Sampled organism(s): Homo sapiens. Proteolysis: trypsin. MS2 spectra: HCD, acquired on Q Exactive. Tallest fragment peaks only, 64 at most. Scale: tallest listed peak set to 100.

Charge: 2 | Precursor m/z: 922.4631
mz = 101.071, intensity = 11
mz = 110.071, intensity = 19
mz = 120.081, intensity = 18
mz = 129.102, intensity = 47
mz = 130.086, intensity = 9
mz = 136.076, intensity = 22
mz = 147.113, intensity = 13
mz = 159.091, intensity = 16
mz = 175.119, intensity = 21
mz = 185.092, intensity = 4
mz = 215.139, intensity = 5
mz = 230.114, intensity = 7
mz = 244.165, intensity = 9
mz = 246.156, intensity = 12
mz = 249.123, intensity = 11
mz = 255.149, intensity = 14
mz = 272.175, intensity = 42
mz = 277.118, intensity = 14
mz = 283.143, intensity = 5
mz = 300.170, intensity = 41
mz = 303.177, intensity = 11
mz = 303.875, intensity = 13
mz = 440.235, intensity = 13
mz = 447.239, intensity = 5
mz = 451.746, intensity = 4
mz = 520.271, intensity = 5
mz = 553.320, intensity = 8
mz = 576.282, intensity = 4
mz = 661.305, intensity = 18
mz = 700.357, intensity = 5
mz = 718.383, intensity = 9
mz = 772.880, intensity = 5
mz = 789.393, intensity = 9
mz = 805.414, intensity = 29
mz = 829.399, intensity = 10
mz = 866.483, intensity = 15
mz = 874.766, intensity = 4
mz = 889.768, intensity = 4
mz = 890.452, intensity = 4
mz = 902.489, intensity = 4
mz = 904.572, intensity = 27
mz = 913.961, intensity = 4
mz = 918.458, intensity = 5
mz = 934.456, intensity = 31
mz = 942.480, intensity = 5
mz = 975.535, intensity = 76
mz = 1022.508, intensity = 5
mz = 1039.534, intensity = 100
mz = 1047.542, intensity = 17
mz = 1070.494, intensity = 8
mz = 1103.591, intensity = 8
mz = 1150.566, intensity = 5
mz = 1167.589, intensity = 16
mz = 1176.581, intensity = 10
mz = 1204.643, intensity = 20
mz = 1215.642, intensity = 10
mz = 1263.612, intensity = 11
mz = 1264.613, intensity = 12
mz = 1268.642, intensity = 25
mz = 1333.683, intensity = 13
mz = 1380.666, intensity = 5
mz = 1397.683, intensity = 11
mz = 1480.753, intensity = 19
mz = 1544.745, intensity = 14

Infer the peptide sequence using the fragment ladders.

Converting the precursor at m/z 922.4631 (2+) to neutral mass gives 1842.912 Da.

Beginning at water plus a proton (19.018), read the y ions from the C-terminus:
y1 175.119: +156.101 = R
y2 303.177: +128.058 = Q
y3 440.235: +137.058 = H
y4 553.320: +113.085 = L/I
y5 700.357: +147.037 = M(+15.99)
y6 829.399: +129.042 = E
y7 942.480: +113.081 = L/I
y8 1039.534: +97.054 = P
y9 1167.589: +128.055 = Q
y10 1268.642: +101.053 = T
y11 1397.683: +129.041 = E
y12 1544.745: +147.062 = F
Step from the last y ion to MH+: 299.17 = perhaps L/I + W (order unknown)

b fragments, read from the N-terminus, starting with one proton (1.007):
b2 300.170: +299.163 = perhaps L/I + W (order unknown)
b3 447.239: +147.069 = F
b4 576.282: +129.043 = E

Sequence with mass gaps: [299.163 Da]FETQPLEM[Oxidation]LHQR. L = Leu or Ile.

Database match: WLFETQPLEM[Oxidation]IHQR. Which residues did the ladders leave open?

299.163 Da is WL, whose residues add up to 299.163.
The peptide's calculated mass is 1842.909 Da.

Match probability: 0.99
Fragment annotation:
  101.071 imm(Q)
  110.071 imm(H)
  120.081 imm(F)
  159.091 imm(W)
  175.119 y1
  230.114 internal-TQ
  249.123 internal-FE-CO
  272.175 a2
  277.118 internal-FE
  300.170 b2
  303.177 y2
  440.235 y3
  447.239 b3
  520.271 y8^2+
  553.320 y4
  576.282 b4
  700.357 y5
  772.880 y12^2+
  829.399 y6
  942.480 y7
  975.535 y8-CH4SO
  1022.508 y8-NH3
  1039.534 y8
  1103.591 y9-CH4SO
  1150.566 y9-NH3
  1167.589 y9
  1204.643 y10-CH4SO
  1268.642 y10
  1333.683 y11-CH4SO
  1380.666 y11-NH3
  1397.683 y11
  1480.753 y12-CH4SO
  1544.745 y12